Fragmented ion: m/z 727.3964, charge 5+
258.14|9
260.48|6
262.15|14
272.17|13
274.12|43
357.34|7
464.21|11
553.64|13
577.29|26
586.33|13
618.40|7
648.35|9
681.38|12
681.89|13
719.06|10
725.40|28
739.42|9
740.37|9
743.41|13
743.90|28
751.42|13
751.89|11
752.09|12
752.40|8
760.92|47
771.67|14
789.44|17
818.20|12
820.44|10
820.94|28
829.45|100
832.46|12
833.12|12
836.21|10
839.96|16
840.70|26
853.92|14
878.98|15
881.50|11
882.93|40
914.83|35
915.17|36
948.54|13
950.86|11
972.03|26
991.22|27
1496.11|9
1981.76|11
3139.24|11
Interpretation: AGFSWIEVTFKNPLVWVHASPEHVVVTRNRR via the M+1 peak (90%)
Molecular formula: C168H255N49O42 | Calculated mass: 3630.9324 Da | Backbone bonds with an ion: 11 of 30 | Protein match: Inter-alpha-trypsin inhibitor heavy chain H4 (ITIH4, Q14624) | Residues: 778-808 | Taxon: Homo sapiens
Fragment matches: 274.12 = SW internal; 586.33 = y15³⁺; 648.35 = y16³⁺; 681.38 = y17³⁺; 681.89 = y11²⁺; 719.06 = y18³⁺; 725.40 = y12²⁺; 751.42 = y19³⁺; 752.40 = y13-NH3²⁺; 760.92 = y13²⁺; 789.44 = y20³⁺; 820.44 = y14-H2O²⁺; 820.94 = y14-NH3²⁺; 829.45 = y14²⁺; 878.98 = y15²⁺; 914.83 = y23³⁺; 972.03 = y16²⁺

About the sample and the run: Source organism: Homo sapiens. Sample conditions: material: urine; method: MStern blot, Q Exactive, 75 min gradient, DDA. The peptides come from proteins digested with trypsin. Fragmentation type: HCD.